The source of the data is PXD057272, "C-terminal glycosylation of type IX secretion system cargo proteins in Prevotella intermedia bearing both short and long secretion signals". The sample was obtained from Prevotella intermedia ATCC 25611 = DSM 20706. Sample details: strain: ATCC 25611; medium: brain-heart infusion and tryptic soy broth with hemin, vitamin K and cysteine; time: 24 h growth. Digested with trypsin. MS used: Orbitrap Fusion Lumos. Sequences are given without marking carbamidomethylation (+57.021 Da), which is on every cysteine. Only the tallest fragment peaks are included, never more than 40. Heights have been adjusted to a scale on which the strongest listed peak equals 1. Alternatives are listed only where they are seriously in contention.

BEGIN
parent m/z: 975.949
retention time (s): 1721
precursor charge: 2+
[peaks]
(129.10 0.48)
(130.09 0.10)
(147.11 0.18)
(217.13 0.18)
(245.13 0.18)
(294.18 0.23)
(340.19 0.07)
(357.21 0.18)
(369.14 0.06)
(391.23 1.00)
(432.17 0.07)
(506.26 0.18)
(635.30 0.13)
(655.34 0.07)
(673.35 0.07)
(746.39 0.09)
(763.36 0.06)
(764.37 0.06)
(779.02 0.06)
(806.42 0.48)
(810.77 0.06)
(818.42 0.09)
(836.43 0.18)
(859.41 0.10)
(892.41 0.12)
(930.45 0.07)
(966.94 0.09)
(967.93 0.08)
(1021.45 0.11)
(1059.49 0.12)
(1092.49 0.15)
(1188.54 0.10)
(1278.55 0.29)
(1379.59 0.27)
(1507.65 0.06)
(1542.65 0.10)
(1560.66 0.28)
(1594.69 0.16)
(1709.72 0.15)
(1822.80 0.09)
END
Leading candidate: KLDSQTGEAEEQEDPFK, probability 0.99
Mods: none
Formula: C82H127N21O34
Bonds covered: 15 of 16
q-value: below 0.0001
Residues whose order the peaks leave open: G7-E8
Labelled peaks:
391.23: y(3)
129.10: y(1)-H2O
1278.55: y(11)
1560.66: b(14)
1379.59: y(12)
294.18: y(2)
506.26: y(4)
245.13: int(PF)
147.11: y(1)
357.21: b(3)
217.13: int(PF-CO)
1594.69: y(14)
1709.72: y(15)
1092.49: y(9)
635.30: y(5)
1059.49: b(10)
892.41: y(7)
1021.45: y(8)
859.41: b(8)
1542.65: b(14)-H2O
130.09: y(1)-NH3
1188.54: b(11)
966.94: p-H2O^2+
1822.80: y(16)
930.45: b(9)
655.34: b(6)-H2O
432.17: int(DSQT)
340.19: b(3)-NH3
673.35: b(6)
763.36: y(6)
1507.65: y(13)